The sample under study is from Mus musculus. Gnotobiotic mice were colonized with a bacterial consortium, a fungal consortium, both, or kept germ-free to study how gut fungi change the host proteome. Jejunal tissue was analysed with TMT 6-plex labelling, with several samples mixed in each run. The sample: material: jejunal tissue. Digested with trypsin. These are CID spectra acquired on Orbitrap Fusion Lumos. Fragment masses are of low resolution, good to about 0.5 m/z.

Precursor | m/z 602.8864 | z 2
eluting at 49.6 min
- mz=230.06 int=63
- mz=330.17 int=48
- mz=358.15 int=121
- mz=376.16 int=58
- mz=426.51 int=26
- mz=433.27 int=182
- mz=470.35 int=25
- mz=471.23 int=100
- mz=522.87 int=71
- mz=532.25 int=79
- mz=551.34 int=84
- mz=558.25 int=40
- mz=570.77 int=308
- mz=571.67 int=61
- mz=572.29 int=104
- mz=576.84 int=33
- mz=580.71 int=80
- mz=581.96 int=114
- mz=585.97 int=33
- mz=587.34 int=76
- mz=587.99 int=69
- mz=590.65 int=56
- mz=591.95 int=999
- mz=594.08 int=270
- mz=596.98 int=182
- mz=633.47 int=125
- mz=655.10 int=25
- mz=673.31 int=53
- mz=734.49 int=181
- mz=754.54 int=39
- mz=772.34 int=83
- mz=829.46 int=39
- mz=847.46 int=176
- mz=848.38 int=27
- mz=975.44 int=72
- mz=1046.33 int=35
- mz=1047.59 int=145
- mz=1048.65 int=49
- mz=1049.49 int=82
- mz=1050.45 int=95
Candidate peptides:
#1 [TMT6plex]-QLTTVGK[TMT6plex] - confident, 99%
Theoretical neutral mass: 1203.7593 Da; Mass error: -0.8 ppm; Matched intensity: 37%; Bonds covered: 6 of 6; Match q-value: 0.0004; Peptide ends: one end was not made by the enzyme; Residues the ladder does not order: none
Matched peaks:
- mz=230.06 int=63 ?
- mz=330.17 int=48 a1
- mz=358.15 int=121 b1
- mz=376.16 int=58 y1
- mz=426.51 int=26 ?
- mz=433.27 int=182 y2
- mz=470.35 int=25 ?
- mz=471.23 int=100 b2
- mz=522.87 int=71 ?
- mz=532.25 int=79 y3
- mz=551.34 int=84 ?
- mz=558.25 int=40 ?
- mz=570.77 int=308 ?
- mz=571.67 int=61 ?
- mz=572.29 int=104 b3
- mz=576.84 int=33 ?
- mz=580.71 int=80 ?
- mz=581.96 int=114 ?
- mz=585.97 int=33 ?
- mz=587.34 int=76 ?
- mz=587.99 int=69 ?
- mz=590.65 int=56 ?
- mz=591.95 int=999 ?
- mz=594.08 int=270 precursor-H2O^2
- mz=596.98 int=182 ?
- mz=633.47 int=125 y4
- mz=655.10 int=25 ?
- mz=673.31 int=53 b4
- mz=734.49 int=181 y5
- mz=754.54 int=39 b5-H2O
- mz=772.34 int=83 b5
- mz=829.46 int=39 ?
- mz=847.46 int=176 y6
- mz=848.38 int=27 y6 iso1
- mz=975.44 int=72 ?
- mz=1046.33 int=35 ?
- mz=1047.59 int=145 ?
- mz=1048.65 int=49 ?
- mz=1049.49 int=82 ?
- mz=1050.45 int=95 ?